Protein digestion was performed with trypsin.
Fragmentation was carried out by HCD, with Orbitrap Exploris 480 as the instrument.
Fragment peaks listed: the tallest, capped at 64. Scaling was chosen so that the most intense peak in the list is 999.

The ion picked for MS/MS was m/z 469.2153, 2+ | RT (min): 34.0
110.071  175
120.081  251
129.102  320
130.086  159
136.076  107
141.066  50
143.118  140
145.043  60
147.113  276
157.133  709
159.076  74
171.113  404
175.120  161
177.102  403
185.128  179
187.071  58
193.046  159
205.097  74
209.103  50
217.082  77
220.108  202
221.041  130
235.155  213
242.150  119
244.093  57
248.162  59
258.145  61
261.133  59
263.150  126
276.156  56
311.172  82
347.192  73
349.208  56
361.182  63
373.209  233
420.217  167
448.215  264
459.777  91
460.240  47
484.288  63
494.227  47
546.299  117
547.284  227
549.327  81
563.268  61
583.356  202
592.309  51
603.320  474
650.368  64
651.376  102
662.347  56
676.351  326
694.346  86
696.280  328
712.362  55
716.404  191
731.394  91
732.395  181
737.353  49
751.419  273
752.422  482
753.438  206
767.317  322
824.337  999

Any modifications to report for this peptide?
Yes, report methylthio (MMTS) blocking on C4.

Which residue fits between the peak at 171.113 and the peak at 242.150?
The peaks are 71.037 apart, matching alanine (A) with residue mass 71.037.

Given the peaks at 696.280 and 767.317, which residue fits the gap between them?
Gap 71.037: alanine (A), residue mass 71.037.

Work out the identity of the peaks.
y1 +R at 175.12; y3 +GE at 361.18; y4 +S at 448.22; y5 +V at 547.28; y6 +C[+45.9877] at 696.28; y7 +A at 767.32; y8 +G at 824.34; b2 +IG at 171.11; b3 +A at 242.15; a2 at 143.12

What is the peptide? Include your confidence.
IGAC[+45.9877]VSGER
How sure: near certain, 99%
Likely co-fragmented peptide: AITTSLTTK (2+, m/z 468.27): y1 at 147.11; b2 at 185.13; y2 at 248.16; y3 at 349.21; y5 at 549.33; y6 at 650.37; y7 at 751.42